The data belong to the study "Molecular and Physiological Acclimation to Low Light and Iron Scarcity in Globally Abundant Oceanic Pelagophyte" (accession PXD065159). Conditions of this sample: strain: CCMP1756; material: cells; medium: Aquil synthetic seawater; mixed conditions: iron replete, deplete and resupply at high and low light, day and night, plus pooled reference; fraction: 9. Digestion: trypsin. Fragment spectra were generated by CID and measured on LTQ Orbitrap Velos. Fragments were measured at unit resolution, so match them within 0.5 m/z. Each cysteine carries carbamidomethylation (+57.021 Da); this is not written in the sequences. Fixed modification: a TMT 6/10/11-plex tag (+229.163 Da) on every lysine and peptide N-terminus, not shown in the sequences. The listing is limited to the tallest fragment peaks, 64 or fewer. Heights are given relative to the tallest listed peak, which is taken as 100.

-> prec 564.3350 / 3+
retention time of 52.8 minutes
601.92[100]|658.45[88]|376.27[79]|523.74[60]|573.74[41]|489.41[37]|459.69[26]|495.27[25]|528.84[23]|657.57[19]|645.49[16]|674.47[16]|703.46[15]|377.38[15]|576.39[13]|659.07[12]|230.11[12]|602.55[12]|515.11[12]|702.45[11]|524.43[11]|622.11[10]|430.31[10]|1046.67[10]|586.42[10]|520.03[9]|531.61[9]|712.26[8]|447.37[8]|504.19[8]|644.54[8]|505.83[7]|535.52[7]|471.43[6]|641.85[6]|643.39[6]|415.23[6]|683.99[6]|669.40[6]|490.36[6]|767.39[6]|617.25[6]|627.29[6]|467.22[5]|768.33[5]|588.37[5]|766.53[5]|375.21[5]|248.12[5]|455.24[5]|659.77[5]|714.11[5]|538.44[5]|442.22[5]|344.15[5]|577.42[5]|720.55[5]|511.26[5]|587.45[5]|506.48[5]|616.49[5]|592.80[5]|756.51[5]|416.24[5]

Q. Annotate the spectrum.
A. 376.27 = y1 | 489.41 = y2 | 645.49 = y4 | 702.45 = y5 | 430.31 = b2 | 703.46 = b4 | 459.69 = b7^2 | 1046.67 = b9 | 523.74 = b9^2 | 573.74 = b10^2 | 601.92 = b11^2 | 658.45 = b12^2 | 471.43 = y2-H2O | 756.51 = y6-NH3 | 415.23 = b6-H2O^2 | 592.80 = b11-H2O^2 | 495.27 = b8^2 or y9^2 | 377.38 = y1 isotope | 490.36 = y2 isotope

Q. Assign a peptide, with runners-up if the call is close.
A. SLLCSGAAGVGIK
Chance of being right: 99%

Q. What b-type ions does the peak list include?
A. b2, b4, b7, b9, b10, b11 and b12.